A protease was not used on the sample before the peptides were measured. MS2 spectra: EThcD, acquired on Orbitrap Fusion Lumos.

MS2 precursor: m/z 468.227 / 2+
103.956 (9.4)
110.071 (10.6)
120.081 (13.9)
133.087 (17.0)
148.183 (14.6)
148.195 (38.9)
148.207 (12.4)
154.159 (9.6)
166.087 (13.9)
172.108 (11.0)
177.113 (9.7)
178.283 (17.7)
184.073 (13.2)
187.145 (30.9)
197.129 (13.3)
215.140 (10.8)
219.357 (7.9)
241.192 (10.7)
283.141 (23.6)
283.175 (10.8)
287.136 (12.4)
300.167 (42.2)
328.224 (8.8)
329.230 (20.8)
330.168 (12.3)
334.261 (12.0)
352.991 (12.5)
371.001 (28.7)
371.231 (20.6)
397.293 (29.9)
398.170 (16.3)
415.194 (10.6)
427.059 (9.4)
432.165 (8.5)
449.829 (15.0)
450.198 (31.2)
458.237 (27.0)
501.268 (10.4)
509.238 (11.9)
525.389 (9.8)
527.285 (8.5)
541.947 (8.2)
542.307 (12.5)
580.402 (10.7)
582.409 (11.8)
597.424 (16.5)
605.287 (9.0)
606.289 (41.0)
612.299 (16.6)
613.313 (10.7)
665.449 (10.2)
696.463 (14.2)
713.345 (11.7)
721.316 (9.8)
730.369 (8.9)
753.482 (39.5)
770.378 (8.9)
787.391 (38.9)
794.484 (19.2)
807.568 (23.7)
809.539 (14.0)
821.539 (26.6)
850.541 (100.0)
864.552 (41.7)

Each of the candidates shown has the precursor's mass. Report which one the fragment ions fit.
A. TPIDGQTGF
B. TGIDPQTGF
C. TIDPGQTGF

C, that is, TIDPGQTGF.

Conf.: 99%
Marked peaks:
| m/z | ion |
|---|---|
| 606.29 | y6 |
| 787.39 | c8 |
| 187.15 | a2 |
| 283.14 | internal PGQ |
| 612.30 | b6 |
| 398.17 | internal DPGQ |
| 120.08 | imm(F) |
| 166.09 | y1 |
| 197.13 | b2-H2O |
| 287.14 | internal GQT |
| 330.17 | b3 |
| 509.24 | y5 |
| 713.35 | b7 |
| 215.14 | b2 |
| 501.27 | c5 |
| 721.32 | y7 |
| 770.38 | b8 |
| 730.37 | c7 |